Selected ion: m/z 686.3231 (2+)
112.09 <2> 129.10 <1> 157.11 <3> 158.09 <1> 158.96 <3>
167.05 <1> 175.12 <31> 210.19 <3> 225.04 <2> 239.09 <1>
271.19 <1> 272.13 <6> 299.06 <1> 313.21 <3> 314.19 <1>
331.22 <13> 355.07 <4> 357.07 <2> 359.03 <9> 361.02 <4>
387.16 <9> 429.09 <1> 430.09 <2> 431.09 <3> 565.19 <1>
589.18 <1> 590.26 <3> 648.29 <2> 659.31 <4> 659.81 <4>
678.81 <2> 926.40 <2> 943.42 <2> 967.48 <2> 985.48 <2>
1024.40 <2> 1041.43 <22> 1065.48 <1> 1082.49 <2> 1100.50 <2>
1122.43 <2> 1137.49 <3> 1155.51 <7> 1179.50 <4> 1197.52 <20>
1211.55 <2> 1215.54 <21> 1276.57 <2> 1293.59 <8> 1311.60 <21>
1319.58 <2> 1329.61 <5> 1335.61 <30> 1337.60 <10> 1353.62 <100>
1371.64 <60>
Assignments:
175.12  y1
331.22  y2
985.48  y8
1100.50  y9
1215.54  y10
272.13  b2
387.16  b3
926.40  b8
1041.43  b9
1197.52  b10
157.11  y1-H2O
158.09  y1-NH3
313.21  y2-H2O
314.19  y2-NH3
967.48  y8-H2O
1082.49  y9-H2O
1024.40  b9-NH3
590.26  b10-H2O 2+
1371.64  prec
112.09  imm. R-NH3
Peptide call: RDDSYFAADRR (firm)
Modified residues: none
Chemical formula: C57H86N20O20
Theoretical neutral mass: 1370.6327 Da
Backbone bonds with an ion: 6 of 10
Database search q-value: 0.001
Protein: Uncharacterized protein (NVIE_013950, A0A060HK17)
Residues: 8-18
Organism: Nitrososphaera viennensis
Measured neutral mass: 1370.632 Da

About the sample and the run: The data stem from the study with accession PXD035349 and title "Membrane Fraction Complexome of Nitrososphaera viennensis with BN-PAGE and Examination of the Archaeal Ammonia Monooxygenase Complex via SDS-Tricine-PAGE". This one is from Nitrososphaera viennensis EN76. The sample: strain: EN76; material: membrane fraction; medium: freshwater medium with ammonium chloride and pyruvate; setting: continuous bioreactor culture; extract: n-dodecyl-beta-D-maltoside solubilised membrane proteins, gel bands. The digest was prepared with trypsin. Which instrument? Q Exactive HF. Note that fragments of known charge are reported as if singly charged.